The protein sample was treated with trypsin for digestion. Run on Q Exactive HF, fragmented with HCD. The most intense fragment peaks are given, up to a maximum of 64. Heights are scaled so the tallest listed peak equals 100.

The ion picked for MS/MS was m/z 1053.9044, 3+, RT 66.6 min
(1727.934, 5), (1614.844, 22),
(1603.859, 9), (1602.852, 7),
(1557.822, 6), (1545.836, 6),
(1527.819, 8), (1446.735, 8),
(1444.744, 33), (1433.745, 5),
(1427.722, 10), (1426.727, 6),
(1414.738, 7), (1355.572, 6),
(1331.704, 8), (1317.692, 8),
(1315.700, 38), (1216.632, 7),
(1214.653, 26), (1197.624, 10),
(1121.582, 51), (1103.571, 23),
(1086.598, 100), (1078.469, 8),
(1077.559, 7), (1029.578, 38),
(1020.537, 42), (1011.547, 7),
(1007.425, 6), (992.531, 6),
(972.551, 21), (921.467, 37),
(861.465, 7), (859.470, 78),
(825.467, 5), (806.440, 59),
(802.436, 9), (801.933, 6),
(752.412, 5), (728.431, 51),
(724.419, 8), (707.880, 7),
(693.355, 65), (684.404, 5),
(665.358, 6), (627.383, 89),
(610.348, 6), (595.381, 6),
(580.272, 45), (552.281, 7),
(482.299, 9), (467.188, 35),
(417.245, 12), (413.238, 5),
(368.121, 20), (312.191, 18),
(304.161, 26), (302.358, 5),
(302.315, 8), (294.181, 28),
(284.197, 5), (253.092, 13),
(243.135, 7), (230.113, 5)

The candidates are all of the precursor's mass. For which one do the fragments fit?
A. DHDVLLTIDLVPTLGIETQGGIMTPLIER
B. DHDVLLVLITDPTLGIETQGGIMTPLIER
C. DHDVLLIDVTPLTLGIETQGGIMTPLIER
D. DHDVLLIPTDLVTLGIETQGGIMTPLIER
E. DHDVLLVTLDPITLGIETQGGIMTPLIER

The answer is DHDVLLIDVTPLTLGIETQGGIMTPLIER, option C.

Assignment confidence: 99%
Peak identities: 304.161: y2 | 417.245: y3 | 627.383: y5 | 728.431: y6 | 859.470: y7 | 972.551: y8 | 1029.578: y9 | 1086.598: y10 | 1214.653: y11 | 1315.700: y12 | 1444.744: y13 | 1557.822: y14 | 1614.844: y15 | 1727.934: y16 | 253.092: b2 | 368.121: b3 | 467.188: b4 | 580.272: b5 | 693.355: b6 | 806.440: b7 | 921.467: b8 | 1020.537: b9 | 1121.582: b10 | 1331.704: b12 | 1545.836: b14 | 1602.852: b15 | 801.933: b15^2 | 1216.632: b23^2 | 610.348: y5-NH3 | 1197.624: y11-NH3 | 1426.727: y13-H2O | 1427.722: y13-NH3 | 1103.571: b10-H2O | 552.281: b10-H2O^2 | 1414.738: b13-H2O | 707.880: b13-H2O^2 | 665.358: a6 | 230.113: internal TQ | 243.135: internal IE | 284.197: internal LGI | 294.181: internal TPL-H2O | 312.191: internal TPL | 413.238: internal TPLT | 482.299: internal PLTLG | 595.381: internal PLTLGI | 802.436: b15^2 iso1 | 1603.859: b15 iso1